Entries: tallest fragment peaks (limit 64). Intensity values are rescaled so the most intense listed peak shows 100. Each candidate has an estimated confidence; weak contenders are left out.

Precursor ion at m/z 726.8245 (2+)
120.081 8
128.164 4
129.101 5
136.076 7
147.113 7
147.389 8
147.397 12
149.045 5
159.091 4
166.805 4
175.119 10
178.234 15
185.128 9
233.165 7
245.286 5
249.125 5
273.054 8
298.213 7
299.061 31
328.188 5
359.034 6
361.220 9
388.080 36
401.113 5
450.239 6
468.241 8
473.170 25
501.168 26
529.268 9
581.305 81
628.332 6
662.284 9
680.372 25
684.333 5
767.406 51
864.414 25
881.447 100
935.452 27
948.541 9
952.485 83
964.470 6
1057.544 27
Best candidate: C[Pyro-carbamidomethyl]EDLANSVGYSVR (likely)
Annotated peaks: 136.076 (immonium Y) | 175.119 (y1+) | 185.128 (int LA) | 273.054 (b2+) | 361.220 (y3+) | 388.080 (b3+) | 473.170 (a4+) | 501.168 (b4+) | 581.305 (y5+) | 680.372 (y6+) | 767.406 (y7+) | 864.414 (y8-NH3+) | 881.447 (y8+) | 935.452 (y9-NH3+) | 952.485 (y9+)

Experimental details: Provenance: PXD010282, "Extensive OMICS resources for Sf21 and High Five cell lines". Organisms in this study: Spodoptera frugiperda and Trichoplusia ni. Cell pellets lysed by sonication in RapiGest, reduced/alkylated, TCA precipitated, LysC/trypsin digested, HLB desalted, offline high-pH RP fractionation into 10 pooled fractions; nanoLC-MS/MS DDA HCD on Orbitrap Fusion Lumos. Sample conditions: strain: High Five; material: cells; extract: tryptic peptides, high pH reversed-phase prefractionated; method: MaxQuant Andromeda peak list, HCD FTMS. For digestion, trypsin was used. These are deconvoluted peaks, so an ion of higher charge, the precursor included, can appear at its 1+ m/z.